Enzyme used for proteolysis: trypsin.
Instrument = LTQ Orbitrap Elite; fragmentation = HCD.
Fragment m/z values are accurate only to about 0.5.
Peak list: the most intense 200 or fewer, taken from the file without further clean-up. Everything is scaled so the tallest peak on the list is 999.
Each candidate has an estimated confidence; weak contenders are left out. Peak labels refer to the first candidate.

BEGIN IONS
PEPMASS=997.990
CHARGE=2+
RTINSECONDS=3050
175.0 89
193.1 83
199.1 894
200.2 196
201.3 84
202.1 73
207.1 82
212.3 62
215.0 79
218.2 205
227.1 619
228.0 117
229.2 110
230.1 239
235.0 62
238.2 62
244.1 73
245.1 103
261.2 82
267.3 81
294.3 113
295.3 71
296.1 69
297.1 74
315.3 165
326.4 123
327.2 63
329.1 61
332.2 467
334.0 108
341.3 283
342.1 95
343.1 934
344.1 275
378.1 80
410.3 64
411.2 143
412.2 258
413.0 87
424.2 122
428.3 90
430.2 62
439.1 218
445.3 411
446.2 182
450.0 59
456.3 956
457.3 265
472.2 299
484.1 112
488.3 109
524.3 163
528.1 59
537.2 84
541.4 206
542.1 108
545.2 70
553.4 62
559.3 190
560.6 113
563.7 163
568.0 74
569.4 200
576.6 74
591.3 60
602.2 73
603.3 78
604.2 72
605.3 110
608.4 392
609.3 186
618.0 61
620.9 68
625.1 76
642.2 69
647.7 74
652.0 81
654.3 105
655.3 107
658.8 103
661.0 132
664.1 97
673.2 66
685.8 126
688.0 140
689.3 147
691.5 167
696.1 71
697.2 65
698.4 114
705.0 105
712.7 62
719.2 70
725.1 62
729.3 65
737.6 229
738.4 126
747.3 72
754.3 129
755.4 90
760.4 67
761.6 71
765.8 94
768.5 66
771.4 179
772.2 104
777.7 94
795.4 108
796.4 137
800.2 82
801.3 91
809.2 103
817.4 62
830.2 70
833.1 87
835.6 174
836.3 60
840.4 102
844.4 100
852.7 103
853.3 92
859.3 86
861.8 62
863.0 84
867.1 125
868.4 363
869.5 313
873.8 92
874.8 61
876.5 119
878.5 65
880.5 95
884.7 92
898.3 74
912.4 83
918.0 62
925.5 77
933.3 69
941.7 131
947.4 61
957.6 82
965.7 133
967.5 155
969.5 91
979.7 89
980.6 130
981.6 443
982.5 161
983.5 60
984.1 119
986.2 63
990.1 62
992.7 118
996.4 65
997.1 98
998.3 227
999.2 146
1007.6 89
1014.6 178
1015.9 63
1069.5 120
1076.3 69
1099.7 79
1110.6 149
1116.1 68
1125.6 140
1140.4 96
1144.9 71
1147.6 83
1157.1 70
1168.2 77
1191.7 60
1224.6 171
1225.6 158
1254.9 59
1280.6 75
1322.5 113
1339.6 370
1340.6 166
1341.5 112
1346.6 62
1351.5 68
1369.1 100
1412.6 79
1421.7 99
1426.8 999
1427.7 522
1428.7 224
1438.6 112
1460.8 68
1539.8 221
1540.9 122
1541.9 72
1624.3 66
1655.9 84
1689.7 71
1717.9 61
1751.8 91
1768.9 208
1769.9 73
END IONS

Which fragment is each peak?
y12 (1426.8), b4 (456.3), a2 (199.1), b2 (227.1), y12 isotope (1427.7), y3 (332.2), y8 (981.6), y4 (445.3), y5 (608.4), y11 (1339.6), y7 (868.4), b3 (341.3), b4 isotope (457.3), y13 (1539.8), b4-NH3 (439.1), y15 (1768.9), a5 (541.4), y2 (218.2), b5 (569.4), y5 isotope (609.3), b7 (771.4), b9 (1014.6), y10 (1224.6), y11 isotope (1340.6), y8 isotope (982.5), y10 isotope (1225.6), y9 (1110.6), y16++ (941.7), b7-NH3 (754.3), y13 isotope (1540.9), a4 or y4-NH3 (428.3), y15 isotope (1769.9), y5-NH3 (591.3)

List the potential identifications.
IINDLSDNEIMEYLNAK - near certain